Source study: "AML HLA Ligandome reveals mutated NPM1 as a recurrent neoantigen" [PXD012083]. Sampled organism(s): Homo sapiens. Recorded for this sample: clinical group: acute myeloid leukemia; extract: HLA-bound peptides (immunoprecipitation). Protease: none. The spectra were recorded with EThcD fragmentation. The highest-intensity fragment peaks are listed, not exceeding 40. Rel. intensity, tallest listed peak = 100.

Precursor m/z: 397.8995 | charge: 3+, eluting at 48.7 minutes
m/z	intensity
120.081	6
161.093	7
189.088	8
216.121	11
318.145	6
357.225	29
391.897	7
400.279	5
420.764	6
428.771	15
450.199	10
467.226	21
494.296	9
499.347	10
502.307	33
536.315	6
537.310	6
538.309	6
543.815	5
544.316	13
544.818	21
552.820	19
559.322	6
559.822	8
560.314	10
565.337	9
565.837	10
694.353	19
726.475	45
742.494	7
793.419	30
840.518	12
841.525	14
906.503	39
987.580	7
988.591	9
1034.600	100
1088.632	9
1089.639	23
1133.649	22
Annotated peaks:
120.081 → Imm-F
161.093 → a2+
189.088 → b2+
318.145 → b3-H2O+
391.897 → prec-H2O+++
400.279 → z3+
420.764 → z7++
428.771 → y7++
450.199 → b4+
467.226 → c4+
494.296 → z8++
499.347 → z4+
502.307 → y8++
544.316 → y9-NH3++
544.818 → z9++
694.353 → c6+
726.475 → z6+
742.494 → y6+
793.419 → c7+
840.518 → z7+
841.525 → z7+H+
906.503 → c8+
987.580 → z8+
988.591 → z8+H+
1034.600 → c9+
1088.632 → z9+
1089.639 → z9+H+
Peptide: STFNQVVLKR
Probability: 0.99
Formula: C53H90N16O15 | Mass error: -0.4 ppm | Share of listed intensity explained: 77% | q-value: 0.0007 | Organism: Homo sapiens | Neutral mass: 1190.677 Da